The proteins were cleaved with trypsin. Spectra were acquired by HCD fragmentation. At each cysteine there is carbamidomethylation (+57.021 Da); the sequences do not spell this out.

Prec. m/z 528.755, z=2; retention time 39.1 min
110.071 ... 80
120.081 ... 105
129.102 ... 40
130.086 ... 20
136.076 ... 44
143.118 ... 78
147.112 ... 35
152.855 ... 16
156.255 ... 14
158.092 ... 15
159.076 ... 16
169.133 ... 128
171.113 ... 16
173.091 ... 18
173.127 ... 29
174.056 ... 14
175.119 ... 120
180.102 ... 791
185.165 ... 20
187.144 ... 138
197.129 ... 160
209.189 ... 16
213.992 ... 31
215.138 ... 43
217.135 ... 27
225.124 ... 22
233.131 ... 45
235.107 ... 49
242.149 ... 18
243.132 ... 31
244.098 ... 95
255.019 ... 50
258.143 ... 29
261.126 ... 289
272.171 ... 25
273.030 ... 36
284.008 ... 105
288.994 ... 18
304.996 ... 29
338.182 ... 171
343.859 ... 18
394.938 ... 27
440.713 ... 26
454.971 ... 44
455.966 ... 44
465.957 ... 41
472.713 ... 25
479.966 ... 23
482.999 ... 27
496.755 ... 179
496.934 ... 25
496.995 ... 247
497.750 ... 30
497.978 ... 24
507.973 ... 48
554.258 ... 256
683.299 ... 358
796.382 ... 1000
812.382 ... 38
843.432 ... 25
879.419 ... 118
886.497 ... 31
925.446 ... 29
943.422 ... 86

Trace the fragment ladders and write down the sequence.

A precursor at m/z 528.755 with charge 2+ means a neutral mass of 1055.495 Da.

In the y series, reading runs from the C-terminus and begins at water plus a proton (19.018):
y1 175.119: +156.101 = R
y2 338.182: +163.063 = Y
y4 554.258: +216.076 = tentatively D + T, or E + S, order unknown
y5 683.299: +129.041 = E
y6 796.382: +113.083 = L/I
y7 943.422: +147.040 = M(+15.99)
From: last y ion; to: whole peptide (MH+); difference: 113.08 = L/I

Result: LM[Oxidation]LE[216.076 Da]YR, incomplete where a mass is shown. L is written for L/I.

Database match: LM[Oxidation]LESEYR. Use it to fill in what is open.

216.076: SE, 216.075 by calculation
Peptide mass: 1055.496 Da (calculated).

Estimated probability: 99%
Peaks accounted for:
mz,ion
175.119,y1
338.182,y2
554.258,y4
683.299,y5
796.382,y6
943.422,y7
261.126,b2
158.092,y1-NH3
879.419,y7-CH4SO
197.129,b2-CH4SO
233.131,a2
496.755,precursor-CH4SO^2
215.138,internal LE-CO
225.124,internal LE-H2O
243.132,internal LE
136.076,imm(Y)